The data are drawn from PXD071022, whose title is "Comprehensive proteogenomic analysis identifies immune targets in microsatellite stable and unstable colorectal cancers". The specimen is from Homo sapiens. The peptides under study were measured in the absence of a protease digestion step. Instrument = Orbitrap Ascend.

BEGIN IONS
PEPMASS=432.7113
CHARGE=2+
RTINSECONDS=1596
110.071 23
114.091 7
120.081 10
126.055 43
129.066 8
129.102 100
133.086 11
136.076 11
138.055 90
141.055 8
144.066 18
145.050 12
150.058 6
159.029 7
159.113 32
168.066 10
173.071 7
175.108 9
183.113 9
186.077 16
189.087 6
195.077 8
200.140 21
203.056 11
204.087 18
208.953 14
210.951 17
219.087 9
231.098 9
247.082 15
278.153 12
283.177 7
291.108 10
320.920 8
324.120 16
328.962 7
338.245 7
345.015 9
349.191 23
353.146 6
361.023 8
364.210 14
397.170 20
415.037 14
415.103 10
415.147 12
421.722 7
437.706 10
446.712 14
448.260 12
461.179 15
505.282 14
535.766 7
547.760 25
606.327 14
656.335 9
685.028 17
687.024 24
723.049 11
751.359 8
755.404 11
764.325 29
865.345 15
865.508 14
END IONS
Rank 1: EETGVAKM [fairly confident]
Modifications: none
Chemical formula: C35H61N9O14S
Calculated mass: 863.4059 Da
Explained intensity: 9%
Backbone bonds with an ion: 6 of 7
Species: Homo sapiens
Measured neutral mass: 863.408 Da
Labelled peaks:
  349.191 y3
  606.327 y6
  505.282 y5
  448.260 y4
  278.153 y2
  231.098 a2
  150.058 y1